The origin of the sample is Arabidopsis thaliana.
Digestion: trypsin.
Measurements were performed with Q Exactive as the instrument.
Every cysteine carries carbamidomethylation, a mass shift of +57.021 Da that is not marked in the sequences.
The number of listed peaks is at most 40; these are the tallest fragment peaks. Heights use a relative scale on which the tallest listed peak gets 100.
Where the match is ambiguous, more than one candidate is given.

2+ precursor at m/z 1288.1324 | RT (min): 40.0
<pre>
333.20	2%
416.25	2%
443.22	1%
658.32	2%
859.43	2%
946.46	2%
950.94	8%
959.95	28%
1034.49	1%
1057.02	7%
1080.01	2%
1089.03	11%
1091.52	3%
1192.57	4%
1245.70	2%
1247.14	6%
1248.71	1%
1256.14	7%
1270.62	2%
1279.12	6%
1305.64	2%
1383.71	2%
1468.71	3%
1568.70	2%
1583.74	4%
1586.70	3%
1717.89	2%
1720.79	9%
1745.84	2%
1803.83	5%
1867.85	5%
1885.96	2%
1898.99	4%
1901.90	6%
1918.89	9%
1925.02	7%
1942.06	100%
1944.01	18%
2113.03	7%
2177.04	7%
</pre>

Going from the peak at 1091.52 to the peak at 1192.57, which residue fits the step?
The interval measures 101.05 and matches threonine (T), residue mass 101.05.

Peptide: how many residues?
24 residues in total.

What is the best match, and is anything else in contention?
ELGVPIVM(+15.99)HDYLTGGFTANTSLSH
Probability: 95%

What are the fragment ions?
443.22 [y4]; 658.32 [y6]; 1034.49 [y10]; 1091.52 [y11]; 1192.57 [y12]; 1305.64 [y13]; 1468.71 [y14]; 1583.74 [y15]; 1720.79 [y16]; 1867.85 [y17]; 2177.04 [y20]; 1089.03 [y20 2+]; 1270.62 [b11]; 1383.71 [b12]; 1745.84 [b16]; 1803.83 [y17-CH4SO]; 2113.03 [y20-CH4SO]; 1057.02 [y20-CH4SO 2+]; 1080.01 [y20-H2O 2+]; 1256.14 [precursor-CH4SO 2+]; 1279.12 [precursor-H2O 2+]